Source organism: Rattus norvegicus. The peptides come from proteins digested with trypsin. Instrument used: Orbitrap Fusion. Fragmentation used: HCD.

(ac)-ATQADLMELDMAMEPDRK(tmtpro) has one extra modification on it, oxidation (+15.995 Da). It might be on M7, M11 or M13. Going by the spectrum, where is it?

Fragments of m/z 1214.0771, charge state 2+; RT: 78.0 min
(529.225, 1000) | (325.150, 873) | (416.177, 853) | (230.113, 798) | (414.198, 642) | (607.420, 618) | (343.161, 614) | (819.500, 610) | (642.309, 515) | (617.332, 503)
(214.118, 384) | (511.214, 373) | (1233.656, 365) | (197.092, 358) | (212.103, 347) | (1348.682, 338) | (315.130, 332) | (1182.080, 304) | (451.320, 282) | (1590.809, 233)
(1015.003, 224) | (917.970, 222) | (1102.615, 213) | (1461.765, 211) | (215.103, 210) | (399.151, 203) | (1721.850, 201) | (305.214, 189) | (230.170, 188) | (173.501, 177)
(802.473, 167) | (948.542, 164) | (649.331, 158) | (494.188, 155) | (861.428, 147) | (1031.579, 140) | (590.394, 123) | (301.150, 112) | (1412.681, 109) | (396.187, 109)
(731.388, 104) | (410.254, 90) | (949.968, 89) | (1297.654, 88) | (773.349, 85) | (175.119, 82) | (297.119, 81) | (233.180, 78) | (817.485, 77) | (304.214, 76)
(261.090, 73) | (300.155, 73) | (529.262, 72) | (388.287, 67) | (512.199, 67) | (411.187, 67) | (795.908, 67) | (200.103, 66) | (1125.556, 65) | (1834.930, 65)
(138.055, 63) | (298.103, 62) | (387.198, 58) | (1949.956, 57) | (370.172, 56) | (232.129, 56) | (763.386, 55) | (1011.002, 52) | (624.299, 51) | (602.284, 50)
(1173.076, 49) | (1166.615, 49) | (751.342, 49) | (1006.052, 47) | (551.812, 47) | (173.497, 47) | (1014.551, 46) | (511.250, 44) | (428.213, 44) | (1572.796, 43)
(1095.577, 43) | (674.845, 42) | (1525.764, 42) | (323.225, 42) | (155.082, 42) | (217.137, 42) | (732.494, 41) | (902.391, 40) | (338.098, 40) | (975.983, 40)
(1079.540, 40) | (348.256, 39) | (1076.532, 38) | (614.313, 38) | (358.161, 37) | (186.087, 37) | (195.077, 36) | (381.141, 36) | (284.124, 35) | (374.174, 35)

Agreement with y6 at 1095.577 and y7 at 1166.615 is found for M13 but not for M11. The site that agrees with b7 at 773.349, y8 at 1297.654 and y9 at 1412.681 is M13 and not M7. The site turns out to be M13: (ac)-ATQADLMELDMAM(ox)EPDRK(tmtpro).

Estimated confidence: 0.99
Marked peaks: 197.092: b2-H2O | 200.103: internal-QA | 212.103: internal-TQ-H2O | 215.103: b2 | 230.113: internal-TQ | 261.090: internal-ME | 300.155: internal-ADL | 301.150: internal-TQA | 305.214: tag ion | 315.130: internal-QAD | 325.150: b3-H2O | 343.161: b3 | 358.161: internal-ELD | 374.174: internal-LME | 396.187: b4-H2O | 414.198: b4 | 416.177: internal-TQAD | 428.213: internal-QADL | 451.320: y1 | 511.214: b5-H2O | 512.199: b5-NH3 | 529.225: b5 | 590.394: y2-NH3 | 607.420: y2 | 614.313: a6 | 624.299: b6-H2O | 642.309: b6 | 731.388: y10-CH4SO^2 | 763.386: y10^2 | 773.349: b7 | 802.473: y4-NH3 | 819.500: y4 | 902.391: b8 | 917.970: y13-CH4SO^2 | 948.542: y5 | 949.968: y13^2 | 1031.579: y6-CH4SO | 1095.577: y6 | 1102.615: y7-CH4SO | 1166.615: y7 | 1182.080: precursor-CH4SO^2 | 1233.656: y8-CH4SO | 1297.654: y8 | 1348.682: y9-CH4SO | 1412.681: y9 | 1461.765: y10-CH4SO | 1525.764: y10 | 1590.809: y11-CH4SO | 1721.850: y12-CH4SO | 1834.930: y13-CH4SO | 1949.956: y14-CH4SO